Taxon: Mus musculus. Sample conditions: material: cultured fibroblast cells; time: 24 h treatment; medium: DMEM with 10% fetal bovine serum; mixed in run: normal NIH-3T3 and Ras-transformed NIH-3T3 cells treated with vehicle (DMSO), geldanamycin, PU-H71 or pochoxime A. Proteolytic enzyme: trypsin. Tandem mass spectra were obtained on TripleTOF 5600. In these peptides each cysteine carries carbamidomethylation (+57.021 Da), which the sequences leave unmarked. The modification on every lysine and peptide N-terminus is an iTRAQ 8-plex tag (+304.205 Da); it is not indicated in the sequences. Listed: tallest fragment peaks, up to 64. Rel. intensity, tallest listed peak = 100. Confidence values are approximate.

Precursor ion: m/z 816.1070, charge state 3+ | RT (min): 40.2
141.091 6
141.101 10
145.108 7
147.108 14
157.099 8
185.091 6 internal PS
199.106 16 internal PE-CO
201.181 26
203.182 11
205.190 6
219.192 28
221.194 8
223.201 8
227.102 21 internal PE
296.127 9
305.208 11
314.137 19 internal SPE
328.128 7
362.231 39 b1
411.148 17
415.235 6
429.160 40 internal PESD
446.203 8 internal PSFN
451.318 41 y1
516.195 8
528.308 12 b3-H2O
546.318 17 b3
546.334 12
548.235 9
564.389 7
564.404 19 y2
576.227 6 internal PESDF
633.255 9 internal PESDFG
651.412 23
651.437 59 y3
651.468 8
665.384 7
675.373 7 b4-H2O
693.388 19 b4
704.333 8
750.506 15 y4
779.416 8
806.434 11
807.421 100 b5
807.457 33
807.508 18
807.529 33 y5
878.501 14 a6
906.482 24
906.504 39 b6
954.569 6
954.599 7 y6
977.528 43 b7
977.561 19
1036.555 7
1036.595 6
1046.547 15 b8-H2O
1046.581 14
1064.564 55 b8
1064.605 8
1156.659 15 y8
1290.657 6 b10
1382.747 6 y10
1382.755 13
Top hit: GPSFNVASPESDFGVSLK
Estimated probability: 0.99
Mods: only the fixed ones
Theoretical neutral mass: 2445.3001 Da
Mass error: -0.4 ppm
Intensity explained: 62%
Bond coverage: 14 of 17
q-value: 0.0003
Taxon: Mus musculus
Stretches of unproven order: P2-S3, P9-E10, S11-D12